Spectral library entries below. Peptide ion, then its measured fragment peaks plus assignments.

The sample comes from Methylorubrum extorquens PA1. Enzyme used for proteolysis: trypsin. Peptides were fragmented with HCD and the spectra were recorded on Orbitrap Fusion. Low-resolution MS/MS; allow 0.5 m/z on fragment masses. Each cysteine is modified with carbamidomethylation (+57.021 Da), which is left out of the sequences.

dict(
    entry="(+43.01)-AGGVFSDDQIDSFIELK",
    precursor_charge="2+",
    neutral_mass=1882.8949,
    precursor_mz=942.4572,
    mz=np.array([120.12, 129.27, 130.24, 172.06, 186.18, 228.97, 259.90, 300.10, 328.20, 329.15, 333.10, 371.26, 389.16, 398.67, 462.99, 475.17, 619.41, 638.28, 674.32, 688.93, 712.49, 728.04, 851.57, 852.49, 859.41, 860.84, 885.18, 903.18, 911.82, 918.96, 919.83, 922.95, 925.14, 926.33, 931.50, 935.04, 935.96, 936.99, 938.38, 1410.81]),
    intensity=np.array([249, 176, 131, 276, 257, 999, 151, 301, 739, 167, 227, 243, 129, 128, 135, 135, 151, 129, 167, 128, 167, 139, 250, 132, 126, 146, 181, 213, 132, 312, 151, 229, 152, 257, 470, 148, 162, 527, 197, 165]),
    assignment=["F immonium", "", "", "b2", "", "b3", "", "a4", "b4", "", "", "y3-H2O", "y3", "", "", "b5", "", "", "", "", "", "", "y7", "y7 isotope", "", "", "", "", "", "", "", "", "", "", "", "", "", "", "", ""]
)
P(correct): 90%